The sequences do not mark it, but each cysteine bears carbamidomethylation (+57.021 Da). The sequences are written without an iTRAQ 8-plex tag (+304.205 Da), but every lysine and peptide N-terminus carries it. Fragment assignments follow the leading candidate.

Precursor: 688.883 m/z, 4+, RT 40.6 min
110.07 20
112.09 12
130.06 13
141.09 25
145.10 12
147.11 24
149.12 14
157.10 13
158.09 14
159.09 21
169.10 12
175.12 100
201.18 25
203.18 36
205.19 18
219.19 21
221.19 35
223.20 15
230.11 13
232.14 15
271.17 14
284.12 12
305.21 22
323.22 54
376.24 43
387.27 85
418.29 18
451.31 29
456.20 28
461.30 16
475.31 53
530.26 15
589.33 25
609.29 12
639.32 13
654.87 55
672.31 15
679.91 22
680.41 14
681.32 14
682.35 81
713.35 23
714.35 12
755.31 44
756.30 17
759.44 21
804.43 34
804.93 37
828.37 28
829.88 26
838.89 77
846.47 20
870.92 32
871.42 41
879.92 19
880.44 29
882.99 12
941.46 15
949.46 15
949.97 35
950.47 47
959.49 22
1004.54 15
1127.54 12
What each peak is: 110.07 imm. H, 112.09 imm. R-NH3, 158.09 y1-NH3, 159.09 imm. W, 175.12 y1, 475.31 b2, 679.91 b8^2+, 713.35 y6, 828.37 y7, 941.46 y8, 1127.54 y9
Likeliest peptide: AVPGEAPKPAVWIDCGIHAR
Assignment confidence: 0.90
Calculated mass: 2751.5104 Da; Share of listed intensity explained: 19%; Bond coverage: 7 of 19; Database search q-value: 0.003; From protein: Putative carboxypeptidase A1-like (C7M84_005109, A0A3R7QEK8); Location: 267-286; Residues whose order the peaks leave open: A1-V2, P3-K8, P9-V11, C15-A19

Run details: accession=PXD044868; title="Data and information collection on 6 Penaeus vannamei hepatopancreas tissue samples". The analysed material came from Penaeus vannamei. Protease: trypsin. Tandem mass spectra were obtained on Q Exactive HF.